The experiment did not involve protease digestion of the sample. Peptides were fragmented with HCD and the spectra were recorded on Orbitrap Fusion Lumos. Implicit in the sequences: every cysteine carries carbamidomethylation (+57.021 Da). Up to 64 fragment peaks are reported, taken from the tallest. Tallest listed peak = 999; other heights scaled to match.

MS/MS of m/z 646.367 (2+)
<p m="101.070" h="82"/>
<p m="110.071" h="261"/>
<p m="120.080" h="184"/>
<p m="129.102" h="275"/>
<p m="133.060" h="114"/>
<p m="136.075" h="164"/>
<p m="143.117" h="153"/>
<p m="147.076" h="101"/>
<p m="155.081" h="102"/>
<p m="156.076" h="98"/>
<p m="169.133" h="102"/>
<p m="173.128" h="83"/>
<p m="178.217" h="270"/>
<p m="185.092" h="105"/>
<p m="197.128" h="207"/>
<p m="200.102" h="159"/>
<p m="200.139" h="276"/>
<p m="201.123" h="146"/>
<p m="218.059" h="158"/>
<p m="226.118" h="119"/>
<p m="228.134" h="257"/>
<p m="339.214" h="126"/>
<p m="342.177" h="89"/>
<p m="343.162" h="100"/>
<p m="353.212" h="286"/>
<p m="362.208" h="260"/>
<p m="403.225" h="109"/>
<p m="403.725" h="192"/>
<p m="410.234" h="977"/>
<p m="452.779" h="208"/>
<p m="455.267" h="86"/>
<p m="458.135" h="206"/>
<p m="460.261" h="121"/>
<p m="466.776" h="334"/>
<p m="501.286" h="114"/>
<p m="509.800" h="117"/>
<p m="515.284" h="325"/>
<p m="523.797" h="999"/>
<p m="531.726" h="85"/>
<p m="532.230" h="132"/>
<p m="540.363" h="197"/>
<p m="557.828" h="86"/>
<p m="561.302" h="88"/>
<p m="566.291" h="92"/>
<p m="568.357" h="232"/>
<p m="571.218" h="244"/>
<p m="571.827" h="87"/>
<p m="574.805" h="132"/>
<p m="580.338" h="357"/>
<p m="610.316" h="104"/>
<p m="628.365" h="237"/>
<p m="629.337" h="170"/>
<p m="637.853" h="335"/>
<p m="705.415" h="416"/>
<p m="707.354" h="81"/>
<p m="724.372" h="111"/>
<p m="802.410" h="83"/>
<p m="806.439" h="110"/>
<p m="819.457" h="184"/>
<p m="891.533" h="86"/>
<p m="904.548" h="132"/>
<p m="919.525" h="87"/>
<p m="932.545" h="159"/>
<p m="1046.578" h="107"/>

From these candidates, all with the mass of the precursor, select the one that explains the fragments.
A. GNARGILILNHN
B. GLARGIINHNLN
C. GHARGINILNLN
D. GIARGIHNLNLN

D, sequence GIARGIHNLNLN. Per candidate, the matched b and y ions number 3 for A, 10 for B, 8 for C and 13 for D.

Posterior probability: 0.99
Fragment matches:
  523.80 b10(2+)
  410.23 b8(2+)
  705.42 b7
  580.34 b11(2+)
  637.85 prec-NH3(2+)
  466.78 b9(2+)
  515.28 b10-NH3(2+)
  353.21 b7(2+)
  110.07 imm. H
  228.13 y2-H2O
  568.36 b6
  540.36 a6
  819.46 b8
  932.55 b9
  143.12 a2
  904.55 a9
  133.06 y1
  724.37 y6
  1046.58 b10
  343.16 y3-NH3
  342.18 y3-H2O
  571.83 b11-NH3(2+)
  455.27 b5
  707.35 y6-NH3